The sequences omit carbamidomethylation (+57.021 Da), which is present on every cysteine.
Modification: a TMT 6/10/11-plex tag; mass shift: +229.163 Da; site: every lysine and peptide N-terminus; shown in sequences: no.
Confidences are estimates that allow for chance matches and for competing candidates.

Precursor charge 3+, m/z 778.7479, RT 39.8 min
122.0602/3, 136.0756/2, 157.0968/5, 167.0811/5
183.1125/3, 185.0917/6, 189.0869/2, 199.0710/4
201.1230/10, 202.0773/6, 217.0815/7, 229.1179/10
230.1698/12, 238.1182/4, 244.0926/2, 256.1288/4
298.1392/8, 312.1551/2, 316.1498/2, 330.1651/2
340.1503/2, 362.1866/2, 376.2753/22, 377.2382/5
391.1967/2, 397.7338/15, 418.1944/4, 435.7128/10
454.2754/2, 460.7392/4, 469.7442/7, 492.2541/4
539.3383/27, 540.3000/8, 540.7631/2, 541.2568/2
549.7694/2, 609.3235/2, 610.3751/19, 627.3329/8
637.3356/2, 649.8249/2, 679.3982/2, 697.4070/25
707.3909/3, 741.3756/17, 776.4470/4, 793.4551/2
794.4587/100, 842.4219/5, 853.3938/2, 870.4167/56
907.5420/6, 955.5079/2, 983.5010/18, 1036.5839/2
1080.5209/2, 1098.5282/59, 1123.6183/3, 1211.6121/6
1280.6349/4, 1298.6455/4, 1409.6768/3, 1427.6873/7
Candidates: {"FYSNEIDISELPSAYK": 0.99}
Modified residues: only the fixed ones
Elemental formula: C102[13C]8H166N20[15N]2O33
Precursor error: +0.9 ppm
Explained intensity: 90%
Backbone bonds with an ion: 15 of 15
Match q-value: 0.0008
Residues the ladder does not order: none
Labelled peaks: 136.0756 [imm. Y] | 157.0968 [internal PS-CO] | 167.0811 [internal PS-H2O] | 183.1125 [internal IS-H2O] | 185.0917 [internal PS] | 189.0869 [internal SE-CO] | 199.0710 [internal SE-H2O] | 201.1230 [internal IS] | 217.0815 [internal SE] | 229.1179 [internal ID] | 230.1698 [whole tag] | 238.1182 [internal PSA-H2O] | 244.0926 [internal NE] | 256.1288 [internal PSA] | 298.1392 [internal DIS-H2O] | 312.1551 [internal ISE-H2O] | 316.1498 [internal DIS] | 330.1651 [internal ISE] | 376.2753 [y1] | 377.2382 [b1] | 397.7338 [y5^2] | 454.2754 [y6^2] | 539.3383 [y2] | 540.3000 [b2] | 609.3235 [b3-H2O] | 610.3751 [y3] | 627.3329 [b3] | 679.3982 [y4-H2O] | 697.4070 [y4] | 741.3756 [b4] | 776.4470 [y5-H2O] | 794.4587 [y5] | 842.4219 [a5] | 853.3938 [b5-NH3] | 870.4167 [b5] | 907.5420 [y6] | 955.5079 [a6] | 983.5010 [b6] | 1036.5839 [y7] | 1080.5209 [b7-H2O] | 1098.5282 [b7] | 1123.6183 [y8] | 1211.6121 [b8] | 1280.6349 [b9-H2O] | 1298.6455 [b9] | 1409.6768 [b10-H2O] | 1427.6873 [b10]

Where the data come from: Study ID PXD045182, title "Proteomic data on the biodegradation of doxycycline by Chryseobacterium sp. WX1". Sample species: Chryseobacterium sp. P567. Digestion: trypsin. Data were collected with HCD fragmentation on Orbitrap Exploris 480.